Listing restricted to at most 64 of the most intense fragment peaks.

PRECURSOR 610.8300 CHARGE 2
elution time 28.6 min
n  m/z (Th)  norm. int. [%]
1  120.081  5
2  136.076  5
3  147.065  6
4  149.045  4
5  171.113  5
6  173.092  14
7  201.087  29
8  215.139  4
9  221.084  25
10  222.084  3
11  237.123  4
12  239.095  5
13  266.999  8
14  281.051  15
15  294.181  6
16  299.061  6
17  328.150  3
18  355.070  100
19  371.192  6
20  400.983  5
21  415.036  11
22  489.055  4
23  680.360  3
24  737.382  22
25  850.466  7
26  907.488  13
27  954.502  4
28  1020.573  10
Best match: AELGLGASDLFK (almost certain)
Mods: none
Share of listed intensity explained: 35%
Cleavages seen: 6 of 11
Neutral mass: 1219.645 Da
Order not shown by the fragments: A1-E2, A7-L10, F11-K12
Fragment assignments: F immonium 120.081 | a(2) 173.092 | b(2) 201.087 | y(2) 294.181 | b(4) 371.192 | y(6) 680.360 | y(7) 737.382 | y(8) 850.466 | y(9) 907.488 | y(10) 1020.573

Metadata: The proteins were cleaved with trypsin. The measurements were made on Orbitrap Astral.